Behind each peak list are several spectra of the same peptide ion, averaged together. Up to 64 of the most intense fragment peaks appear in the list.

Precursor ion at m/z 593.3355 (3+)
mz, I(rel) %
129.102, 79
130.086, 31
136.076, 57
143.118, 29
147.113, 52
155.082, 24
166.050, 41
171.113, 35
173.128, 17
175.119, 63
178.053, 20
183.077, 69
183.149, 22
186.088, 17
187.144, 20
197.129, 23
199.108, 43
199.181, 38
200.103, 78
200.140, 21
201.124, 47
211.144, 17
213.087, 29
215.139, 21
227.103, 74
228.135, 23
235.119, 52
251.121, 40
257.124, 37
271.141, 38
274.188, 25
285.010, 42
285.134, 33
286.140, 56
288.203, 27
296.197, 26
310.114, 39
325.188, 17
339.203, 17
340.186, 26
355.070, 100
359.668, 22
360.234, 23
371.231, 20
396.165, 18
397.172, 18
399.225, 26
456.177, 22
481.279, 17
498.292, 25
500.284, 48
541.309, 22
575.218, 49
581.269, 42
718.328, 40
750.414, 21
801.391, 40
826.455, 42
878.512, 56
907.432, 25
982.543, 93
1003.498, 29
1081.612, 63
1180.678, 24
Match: AQGLDIVVGVVETHGRK, probability 0.99
Modifications: none
Chemical formula: C77H132N24O24
Monoisotopic mass: 1776.9846 Da
Share of listed intensity explained: 29%
Bonds covered: 7 of 16
Protein's organism: Escherichia coli
Residues the ladder does not order: A1-Q2, L4-V7, G9-V10, V11-H14, G15-R16
Peaks accounted for:
y1-18: 129.102
y1-17: 130.086
y1: 147.113
b2-17: 183.077
b2: 200.103
b3: 257.124
internal GLD: 286.140
y3: 360.234
internal GLDI: 399.225
y10^2: 541.309
y7: 826.455
y9: 982.543
y10: 1081.612

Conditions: Organism: Escherichia coli. Peptides were fragmented with HCD.